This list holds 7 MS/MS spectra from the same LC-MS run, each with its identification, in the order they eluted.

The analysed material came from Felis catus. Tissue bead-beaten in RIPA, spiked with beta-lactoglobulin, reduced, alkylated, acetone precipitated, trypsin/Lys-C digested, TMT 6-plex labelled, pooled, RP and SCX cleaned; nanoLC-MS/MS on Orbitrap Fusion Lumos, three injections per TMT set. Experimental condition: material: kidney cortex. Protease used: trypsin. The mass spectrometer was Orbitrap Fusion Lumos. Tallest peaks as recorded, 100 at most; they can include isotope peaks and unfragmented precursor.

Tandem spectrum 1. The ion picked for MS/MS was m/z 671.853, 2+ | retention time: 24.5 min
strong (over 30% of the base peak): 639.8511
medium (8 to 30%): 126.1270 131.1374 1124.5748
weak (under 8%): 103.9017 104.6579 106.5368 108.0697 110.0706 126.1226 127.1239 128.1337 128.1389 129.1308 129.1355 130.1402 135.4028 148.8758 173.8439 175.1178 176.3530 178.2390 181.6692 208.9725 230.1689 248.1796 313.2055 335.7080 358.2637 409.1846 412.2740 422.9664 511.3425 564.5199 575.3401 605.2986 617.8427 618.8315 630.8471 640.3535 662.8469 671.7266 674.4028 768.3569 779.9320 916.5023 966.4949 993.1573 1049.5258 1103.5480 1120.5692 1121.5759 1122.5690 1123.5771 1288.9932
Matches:
  [+229.1629]-M[+15.9949]VVYQGGTSR (prob. 0.90)
Bond coverage: 4 of 9
Matched peaks: 126.1226: tag reporter, 126.1270: tag reporter, 127.1239: tag reporter, 128.1337: tag reporter, 128.1389: tag reporter, 129.1308: tag reporter, 129.1355: tag reporter, 130.1402: tag reporter, 131.1374: tag reporter, 175.1178: y1+, 230.1689: intact tag, 412.2740: b2-CH4SO+, 511.3425: b3-CH4SO+, 575.3401: b3+, 605.2986: y6+, 639.8511: prec-CH4SO++, 640.3535: prec-CH4SO++ M+1, 662.8469: prec-H2O++, 674.4028: b4-CH4SO+, 768.3569: y7+, 916.5023: b7-CH4SO+, 966.4949: y9+

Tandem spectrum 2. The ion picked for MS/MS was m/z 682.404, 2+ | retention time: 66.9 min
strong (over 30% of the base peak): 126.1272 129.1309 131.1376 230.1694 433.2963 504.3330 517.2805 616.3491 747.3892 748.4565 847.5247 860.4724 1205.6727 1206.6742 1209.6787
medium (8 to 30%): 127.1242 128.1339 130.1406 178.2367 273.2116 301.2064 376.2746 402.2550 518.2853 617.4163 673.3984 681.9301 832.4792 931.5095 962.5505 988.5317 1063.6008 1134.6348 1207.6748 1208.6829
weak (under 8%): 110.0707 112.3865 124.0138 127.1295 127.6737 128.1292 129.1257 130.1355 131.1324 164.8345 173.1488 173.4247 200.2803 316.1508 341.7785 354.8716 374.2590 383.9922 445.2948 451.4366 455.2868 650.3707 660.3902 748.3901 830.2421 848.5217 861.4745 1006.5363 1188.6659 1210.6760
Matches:
  [+229.1629]-ATDVMIAGK[+229.1629] (prob. 0.99)
Bond coverage: 8 of 8
Matched peaks: 126.1272: tag reporter, 127.1242: tag reporter, 127.1295: tag reporter, 128.1292: tag reporter, 128.1339: tag reporter, 129.1257: tag reporter, 129.1309: tag reporter, 130.1355: tag reporter, 130.1406: tag reporter, 131.1324: tag reporter, 131.1376: tag reporter, 230.1694: intact tag, 273.2116: a1+, 301.2064: b1+, 316.1508: internal TDV, 374.2590: a2+, 376.2746: y1+, 402.2550: b2+, 433.2963: y2+, 504.3330: y3+, 517.2805: b3+, 518.2853: b3+ M+1, 616.3491: b4+, 617.4163: y4+, 673.3984: prec-H2O++, 747.3892: b5+, 748.3901: b5+ M+1, 748.4565: y5+, 832.4792: a6+, 847.5247: y6+, 848.5217: y6+ M+1, 860.4724: b6+, 861.4745: b6+ M+1, 931.5095: b7+, 962.5505: y7+, 988.5317: b8+, 1063.6008: y8+

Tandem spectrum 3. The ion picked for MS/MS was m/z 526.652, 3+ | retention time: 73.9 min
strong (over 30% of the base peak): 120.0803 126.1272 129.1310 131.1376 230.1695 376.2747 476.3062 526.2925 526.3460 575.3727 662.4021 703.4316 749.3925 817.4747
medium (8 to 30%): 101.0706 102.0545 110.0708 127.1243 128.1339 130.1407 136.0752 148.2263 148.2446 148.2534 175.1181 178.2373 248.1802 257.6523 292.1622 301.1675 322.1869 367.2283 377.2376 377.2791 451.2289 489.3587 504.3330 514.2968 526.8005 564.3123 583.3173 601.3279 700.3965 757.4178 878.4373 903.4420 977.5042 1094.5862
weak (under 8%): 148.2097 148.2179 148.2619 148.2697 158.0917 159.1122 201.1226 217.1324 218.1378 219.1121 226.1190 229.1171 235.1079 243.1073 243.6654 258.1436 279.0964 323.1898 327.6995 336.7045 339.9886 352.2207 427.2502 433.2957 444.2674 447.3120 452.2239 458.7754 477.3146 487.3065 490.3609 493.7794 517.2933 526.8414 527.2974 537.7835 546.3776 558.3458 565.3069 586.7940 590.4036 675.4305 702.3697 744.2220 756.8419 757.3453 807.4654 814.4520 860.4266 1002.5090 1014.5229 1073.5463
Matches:
  [+229.1629]-FVVQNVSAQK[+229.1629] (prob. 0.99)
Bond coverage: 8 of 9
Matched peaks: 101.0706: imm. Q, 120.0803: imm. F, 126.1272: tag reporter, 127.1243: tag reporter, 128.1339: tag reporter, 129.1310: tag reporter, 130.1407: tag reporter, 131.1376: tag reporter, 230.1695: intact tag, 258.1436: internal VSA, 376.2747: y1+, 377.2376: b1+, 377.2791: y1+ M+1, 476.3062: b2+, 487.3065: y2-NH3+, 493.7794: y7-NH3++, 504.3330: y2+, 558.3458: y3-NH3+, 575.3727: b3+, 662.4021: y4+, 703.4316: b4+, 817.4747: b5+

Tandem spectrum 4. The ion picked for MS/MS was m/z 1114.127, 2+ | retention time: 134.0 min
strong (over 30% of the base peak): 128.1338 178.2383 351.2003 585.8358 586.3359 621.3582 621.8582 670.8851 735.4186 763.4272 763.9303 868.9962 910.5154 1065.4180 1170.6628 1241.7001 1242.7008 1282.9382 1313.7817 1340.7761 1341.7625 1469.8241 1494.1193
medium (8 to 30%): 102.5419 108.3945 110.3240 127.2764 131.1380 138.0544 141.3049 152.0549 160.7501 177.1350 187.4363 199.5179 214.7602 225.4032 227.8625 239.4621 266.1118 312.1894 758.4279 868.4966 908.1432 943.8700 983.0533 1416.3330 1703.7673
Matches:
  [+229.1629]-GSRVEIEAVAVQGPLTTASL (prob. 0.90)
Bond coverage: 6 of 19
Matched peaks: 128.1338: tag reporter, 131.1380: tag reporter, 312.1894: internal PLT, 621.3582: b10++, 670.8851: b11++, 758.4279: b5+, 763.4272: b13++, 763.9303: b13++ M+1, 868.4966: b15++, 868.9962: b15++ M+1, 910.5154: b16-NH3++, 1170.6628: b9+, 1241.7001: b10+, 1242.7008: b10+ M+1, 1340.7761: b11+, 1469.8241: y15+

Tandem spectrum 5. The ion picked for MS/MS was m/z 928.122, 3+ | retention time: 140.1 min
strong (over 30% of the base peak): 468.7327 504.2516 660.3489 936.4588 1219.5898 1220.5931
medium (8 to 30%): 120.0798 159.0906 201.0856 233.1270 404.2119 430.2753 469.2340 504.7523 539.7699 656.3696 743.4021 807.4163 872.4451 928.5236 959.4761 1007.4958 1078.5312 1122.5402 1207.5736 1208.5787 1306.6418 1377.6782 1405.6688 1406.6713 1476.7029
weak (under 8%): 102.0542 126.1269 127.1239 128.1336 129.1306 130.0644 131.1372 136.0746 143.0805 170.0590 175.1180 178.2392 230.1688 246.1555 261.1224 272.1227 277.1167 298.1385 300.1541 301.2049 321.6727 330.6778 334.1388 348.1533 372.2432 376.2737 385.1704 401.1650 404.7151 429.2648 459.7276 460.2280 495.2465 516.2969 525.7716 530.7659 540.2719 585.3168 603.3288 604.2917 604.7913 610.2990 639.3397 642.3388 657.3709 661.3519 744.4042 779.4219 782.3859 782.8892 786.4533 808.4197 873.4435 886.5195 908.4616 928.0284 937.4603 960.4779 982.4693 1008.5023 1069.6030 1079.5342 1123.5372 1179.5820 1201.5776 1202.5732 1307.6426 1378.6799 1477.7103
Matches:
  [+229.1629]-AAGSSGFEAAEVAWPYSESPEALAR (prob. 0.99)
Bond coverage: 22 of 24
Matched peaks: 102.0542: imm. E, 120.0798: imm. F, 126.1269: tag reporter, 127.1239: tag reporter, 128.1336: tag reporter, 129.1306: tag reporter, 131.1372: tag reporter, 136.0746: imm. Y, 143.0805: internal AA, 159.0906: imm. W, 175.1180: y1+, 201.0856: internal EA, 230.1688: intact tag, 233.1270: internal PY-CO, 246.1555: y2+, 261.1224: internal PY, 272.1227: internal EAA, 277.1167: internal FE, 298.1385: internal PEA, 300.1541: internal AEV, 301.2049: b1+, 334.1388: internal GFE, 348.1533: internal FEA, 372.2432: b2+, 385.1704: internal SPEA, 401.1650: internal EAAE, 429.2648: b3+, 430.2753: y4+, 516.2969: b4+, 585.3168: b5-H2O+, 603.3288: b5+, 610.2990: y11++, 639.3397: y6-NH3+, 642.3388: b6-H2O+, 656.3696: y6+, 657.3709: y6+ M+1, 660.3489: b6+, 661.3519: b6+ M+1, 743.4021: y7+, 744.4042: y7+ M+1, 779.4219: a7+, 807.4163: b7+, 808.4197: b7+ M+1, 872.4451: y8+, 873.4435: y8+ M+1, 908.4616: a8+, 936.4588: b8+, 937.4603: b8+ M+1, 959.4761: y9+, 960.4779: y9+ M+1, 1007.4958: b9+, 1008.5023: b9+ M+1, 1078.5312: b10+, 1079.5342: b10+ M+1, 1122.5402: y10+, 1123.5372: y10+ M+1, 1179.5820: a11+, 1201.5776: y11-H2O+, 1202.5732: y11-H2O+ M+1, 1207.5736: b11+, 1208.5787: b11+ M+1, 1219.5898: y11+, 1220.5931: y11+ M+1, 1306.6418: b12+, 1307.6426: b12+ M+1, 1377.6782: b13+, 1378.6799: b13+ M+1, 1405.6688: y12+, 1406.6713: y12+ M+1, 1476.7029: y13+, 1477.7103: y13+ M+1

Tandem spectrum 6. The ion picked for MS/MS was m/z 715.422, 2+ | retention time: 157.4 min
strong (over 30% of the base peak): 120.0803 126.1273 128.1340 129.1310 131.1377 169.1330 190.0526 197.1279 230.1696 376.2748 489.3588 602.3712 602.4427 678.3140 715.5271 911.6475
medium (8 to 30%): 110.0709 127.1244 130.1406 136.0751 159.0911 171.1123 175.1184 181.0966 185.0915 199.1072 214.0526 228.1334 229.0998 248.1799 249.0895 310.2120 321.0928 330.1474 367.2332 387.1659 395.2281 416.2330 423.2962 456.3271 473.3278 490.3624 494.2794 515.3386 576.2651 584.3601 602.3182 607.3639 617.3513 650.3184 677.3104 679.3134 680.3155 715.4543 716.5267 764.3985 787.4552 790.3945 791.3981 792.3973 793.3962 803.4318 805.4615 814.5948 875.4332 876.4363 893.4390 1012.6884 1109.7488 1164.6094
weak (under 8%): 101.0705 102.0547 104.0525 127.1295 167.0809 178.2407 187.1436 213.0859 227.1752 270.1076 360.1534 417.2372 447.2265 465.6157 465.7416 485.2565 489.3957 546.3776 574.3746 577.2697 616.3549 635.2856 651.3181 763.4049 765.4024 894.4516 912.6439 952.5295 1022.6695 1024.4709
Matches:
  [+42.0106]-M[+15.9949]MPTPVILLK[+229.1629] (prob. 0.95)
Bond coverage: 8 of 9
Matched peaks: 104.0525: imm. M, 126.1273: tag reporter, 127.1244: tag reporter, 127.1295: tag reporter, 128.1340: tag reporter, 129.1310: tag reporter, 130.1406: tag reporter, 131.1377: tag reporter, 190.0526: b1+, 230.1696: intact tag, 310.2120: internal PVI, 321.0928: b2+, 330.1474: internal MPT, 376.2748: y1+, 395.2281: internal PTPV, 423.2962: internal PVIL, 456.3271: y6++, 489.3588: y2+, 490.3624: y2+ M+1, 546.3776: y8-H2O++, 602.4427: y3+, 651.3181: b6-CH4SO+, 764.3985: b7-CH4SO+, 765.4024: b7-CH4SO+ M+1, 814.5948: y5+, 911.6475: y6+, 912.6439: y6+ M+1, 1012.6884: y7+, 1109.7488: y8+

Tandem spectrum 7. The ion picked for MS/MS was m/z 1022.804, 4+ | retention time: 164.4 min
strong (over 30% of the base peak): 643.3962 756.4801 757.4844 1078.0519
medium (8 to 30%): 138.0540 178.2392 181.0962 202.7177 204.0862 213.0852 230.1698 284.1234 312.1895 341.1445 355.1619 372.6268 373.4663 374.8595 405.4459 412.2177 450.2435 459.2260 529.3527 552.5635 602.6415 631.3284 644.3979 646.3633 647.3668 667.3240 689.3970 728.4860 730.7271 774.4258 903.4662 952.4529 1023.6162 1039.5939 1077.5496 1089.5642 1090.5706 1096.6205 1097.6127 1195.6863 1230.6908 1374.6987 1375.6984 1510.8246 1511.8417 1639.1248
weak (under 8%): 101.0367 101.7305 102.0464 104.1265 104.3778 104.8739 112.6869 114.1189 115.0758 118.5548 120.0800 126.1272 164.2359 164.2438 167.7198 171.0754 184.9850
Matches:
  [+229.1629]-SLVNIPADGVTVDPTLLPPAC[+57.0215]LGALGDLSVEQPVQFR (prob. 0.90)
Bond coverage: 14 of 36
Matched peaks: 120.0800: imm. F, 126.1272: tag reporter, 213.0852: internal DP, 230.1698: intact tag, 284.1234: internal PAD, 312.1895: internal PTL, 341.1445: internal PADG, 355.1619: internal EQP, 450.2435: y3+, 529.3527: b3+, 643.3962: b4+, 644.3979: b4+ M+1, 646.3633: y5+, 647.3668: y5+ M+1, 728.4860: a5+, 756.4801: b5+, 757.4844: b5+ M+1, 774.4258: y6+, 903.4662: y7+, 1039.5939: b8+, 1077.5496: y20++, 1078.0519: y20++ M+1, 1089.5642: y9+, 1090.5706: y9+ M+1, 1096.6205: b9+, 1195.6863: b10+, 1374.6987: y12+, 1375.6984: y12+ M+1, 1510.8246: b13+